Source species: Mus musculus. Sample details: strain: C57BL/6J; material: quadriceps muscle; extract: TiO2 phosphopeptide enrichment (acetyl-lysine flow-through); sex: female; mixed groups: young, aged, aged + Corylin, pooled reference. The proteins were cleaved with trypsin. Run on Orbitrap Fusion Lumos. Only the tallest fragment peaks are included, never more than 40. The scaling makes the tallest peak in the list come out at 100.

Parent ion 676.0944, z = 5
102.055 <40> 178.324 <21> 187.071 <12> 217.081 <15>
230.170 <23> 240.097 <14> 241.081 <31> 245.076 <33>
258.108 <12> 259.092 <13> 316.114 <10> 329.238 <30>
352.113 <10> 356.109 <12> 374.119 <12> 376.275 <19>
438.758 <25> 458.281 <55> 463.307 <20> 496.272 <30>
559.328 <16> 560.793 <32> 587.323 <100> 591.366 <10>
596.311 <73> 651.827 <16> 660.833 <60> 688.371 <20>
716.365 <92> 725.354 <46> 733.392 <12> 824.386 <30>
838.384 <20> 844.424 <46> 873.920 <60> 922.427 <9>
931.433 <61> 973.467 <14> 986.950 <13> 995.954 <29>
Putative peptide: (tmt)-VEEEQEADEEDVS(ph)EEEAEDREGASK(tmt), 99%
Elemental formula: C127[13C]8H213N32[15N]2O64P
Protein: Thioredoxin-related transmembrane protein 1 (Tmx1, Q8VBT0)
Location: 233-257
Protein's organism: Mus musculus
Measured neutral mass: 3375.436 Da
Stretches of unproven order: A7-E14, R20-E21, G22-A23
Peak identities: y1 376.275, y2 463.307, y4 591.366, y6^2 438.758, y7^2 496.272, y8^2 560.793, y9^2 596.311, y10^2 660.833, y11^2 725.354, b1 329.238, b2 458.281, b3 587.323, b4 716.365, b5 844.424, b6 973.467, y10-H2O^2 651.827, y13-H3PO4^2 824.386, y14-H3PO4^2 873.920, y15-H3PO4^2 931.433, y16-H3PO4^2 995.954, a3 559.328, a4 688.371, int. AD 187.071, int. DE-CO 217.081, int. EQ-H2O 240.097, int. EE-H2O 241.081, int. DE 245.076, int. EQ 258.108, int. EE 259.092, int. EAD 316.114, int. DEE-H2O 356.109, int. DEE 374.119, E immonium 102.055, tag ion 230.170